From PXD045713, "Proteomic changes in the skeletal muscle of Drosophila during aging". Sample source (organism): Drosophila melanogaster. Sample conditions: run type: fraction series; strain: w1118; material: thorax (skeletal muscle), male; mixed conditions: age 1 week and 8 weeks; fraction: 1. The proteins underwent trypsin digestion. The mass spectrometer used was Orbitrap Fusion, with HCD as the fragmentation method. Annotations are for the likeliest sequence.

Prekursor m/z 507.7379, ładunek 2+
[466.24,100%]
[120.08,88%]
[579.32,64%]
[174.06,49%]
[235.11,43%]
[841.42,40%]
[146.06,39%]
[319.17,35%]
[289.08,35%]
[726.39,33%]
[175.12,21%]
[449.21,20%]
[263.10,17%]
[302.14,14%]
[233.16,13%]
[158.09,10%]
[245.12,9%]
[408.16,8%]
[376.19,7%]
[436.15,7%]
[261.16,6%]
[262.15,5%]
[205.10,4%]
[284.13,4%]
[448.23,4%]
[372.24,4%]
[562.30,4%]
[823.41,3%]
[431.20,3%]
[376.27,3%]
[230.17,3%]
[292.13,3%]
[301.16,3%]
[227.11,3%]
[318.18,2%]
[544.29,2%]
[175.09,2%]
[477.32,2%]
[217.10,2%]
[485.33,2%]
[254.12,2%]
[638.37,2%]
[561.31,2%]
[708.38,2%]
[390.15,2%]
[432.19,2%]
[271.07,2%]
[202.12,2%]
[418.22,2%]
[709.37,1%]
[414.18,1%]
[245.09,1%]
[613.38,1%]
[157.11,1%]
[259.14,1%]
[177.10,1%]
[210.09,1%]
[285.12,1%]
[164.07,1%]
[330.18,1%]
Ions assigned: 120.08 = immonium F; 146.06 = a1; 157.11 = y1-H2O; 158.09 = y1-NH3; 174.06 = b1; 175.12 = y1; 177.10 = internal-FG-CO; 205.10 = internal-FG; 233.16 = internal-FL-CO; 235.11 = internal-DF-CO; 245.12 = y2-NH3; 261.16 = internal-FL; 262.15 = y2; 263.10 = internal-DF; 271.07 = b2-H2O; 289.08 = b2; 292.13 = internal-FGS; 301.16 = y3-H2O; 302.14 = y3-NH3; 318.18 = internal-LFG; 319.17 = y3; 376.19 = internal-DFL; 408.16 = a3; 436.15 = b3; 448.23 = y4-H2O; 449.21 = y4-NH3; 466.24 = y4; 561.31 = y5-H2O; 562.30 = y5-NH3; 579.32 = y5; 708.38 = y6-H2O; 709.37 = y6-NH3; 726.39 = y6; 823.41 = y7-H2O; 841.42 = y7
Putative IDs: {"[Acetyl]-MDFLFGSR": "high"}
Matched intensity: 93% | Protein match: MOB kinase activator-like 1 (mats, Q95RA8) | Protein's organism: Drosophila melanogaster | Neutral mass: 1013.461 Da